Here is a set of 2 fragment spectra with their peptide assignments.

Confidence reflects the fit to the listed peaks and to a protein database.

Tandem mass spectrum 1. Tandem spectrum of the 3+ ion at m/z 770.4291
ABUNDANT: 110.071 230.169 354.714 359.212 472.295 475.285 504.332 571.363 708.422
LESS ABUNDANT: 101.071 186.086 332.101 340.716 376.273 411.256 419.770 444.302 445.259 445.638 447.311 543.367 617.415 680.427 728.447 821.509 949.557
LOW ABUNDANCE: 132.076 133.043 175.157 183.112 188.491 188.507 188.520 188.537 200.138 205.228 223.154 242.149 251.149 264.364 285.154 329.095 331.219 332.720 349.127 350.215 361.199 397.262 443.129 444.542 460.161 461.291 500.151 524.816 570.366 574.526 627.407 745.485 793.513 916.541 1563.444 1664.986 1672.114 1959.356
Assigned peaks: 101.071 = Q immonium; 110.071 = H immonium; 133.043 = C(cam) immonium; 186.086 = int. GQ; 223.154 = int. HI-CO; 230.169 = whole tag; 242.149 = int. IQ; 251.149 = int. HI; 285.154 = int. QVG; 331.219 = a1; 332.101 = int. C[Carbamidomethyl]GN; 350.215 = int. IVH; 354.714 = b4^2; 359.212 = b1; 376.273 = y1; 411.256 = b5^2; 444.302 = a2; 447.311 = y2; 460.161 = int. QC[Carbamidomethyl]GN; 472.295 = b2; 475.285 = b6^2; 504.332 = y3; 524.816 = b7^2; 543.367 = a3; 571.363 = b3; 617.415 = y4; 680.427 = a4; 708.422 = b4; 728.447 = y5-NH3; 793.513 = a5; 821.509 = b5; 916.541 = y7; 949.557 = b6
Call: [TMT6plex]-EIVHIQVGQC[Carbamidomethyl]GNQIGAK[TMT6plex] - near certain, 99%
Mods: a TMT 6/10/11-plex tag on the N-terminus, carbamidomethylation on C10 and a TMT 6/10/11-plex tag on K17; Explained intensity: 85%; From protein: Tubulin/FtsZ GTPase domain-containing protein (A0A671WDI2); Position in protein: 3-19; Protein's organism: Sparus aurata; Residues the ladder does not order: G8-C10, G11-Q13

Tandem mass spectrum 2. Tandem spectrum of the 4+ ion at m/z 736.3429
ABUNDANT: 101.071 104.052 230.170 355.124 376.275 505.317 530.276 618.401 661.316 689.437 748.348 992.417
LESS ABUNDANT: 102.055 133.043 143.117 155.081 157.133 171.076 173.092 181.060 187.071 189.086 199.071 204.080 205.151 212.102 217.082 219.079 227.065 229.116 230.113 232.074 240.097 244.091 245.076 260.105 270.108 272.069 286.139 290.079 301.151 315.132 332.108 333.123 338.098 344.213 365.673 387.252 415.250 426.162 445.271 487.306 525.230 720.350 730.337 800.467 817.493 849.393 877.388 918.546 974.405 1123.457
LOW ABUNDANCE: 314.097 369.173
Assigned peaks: 101.071 = Q immonium; 102.055 = E immonium; 104.052 = M immonium; 133.043 = C(cam) immonium; 155.081 = int. AT-H2O; 173.092 = int. AT; 187.071 = int. AD; 189.086 = int. SE-CO; 199.071 = int. SE-H2O; 204.080 = int. C[Carbamidomethyl]A-CO; 212.102 = int. TQ-H2O; 217.082 = int. SE; 219.079 = int. MS; 227.065 = int. ED-H2O; 229.116 = int. VE; 230.113 = int. TQ; 230.170 = whole tag; 232.074 = int. C[Carbamidomethyl]A; 244.091 = int. QD; 245.076 = int. ED; 260.105 = int. MQ; 272.069 = int. EC[Carbamidomethyl]-H2O; 286.139 = int. DAV; 290.079 = int. EC[Carbamidomethyl]; 301.151 = int. ATQ; 314.097 = int. SED-H2O; 315.132 = int. QDA; 332.108 = int. SED; 333.123 = int. C[Carbamidomethyl]AT; 344.213 = b1; 376.275 = y1; 387.252 = a2; 415.250 = b2; 487.306 = y2-H2O; 505.317 = y2; 530.276 = b3; 618.401 = y3; 661.316 = b4; 689.437 = y4; 720.350 = a5; 730.337 = b5-H2O; 748.348 = b5; 800.467 = y5-NH3; 817.493 = y5; 849.393 = a6; 877.388 = b6; 918.546 = y6; 974.405 = b7-H2O; 992.417 = b7; 1123.457 = b8
Call: [TMT6plex]-NADMSEDMQQDAVEC[Carbamidomethyl]ATQALEK[TMT6plex] - near certain, 99%
Mods: a TMT 6/10/11-plex tag on the N-terminus, carbamidomethylation on C15 and a TMT 6/10/11-plex tag on K22; Explained intensity: 90%; From protein: Dynein light chain (dynll1, A0A671YLY3); Position in protein: 10-31; Protein's organism: Sparus aurata; Residues the ladder does not order: Q9-A16

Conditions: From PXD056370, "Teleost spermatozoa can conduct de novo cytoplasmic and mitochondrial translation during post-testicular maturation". Sample from Sparus aurata. Enzymatic digestion was performed using trypsin. For these spectra the fragmentation method was HCD.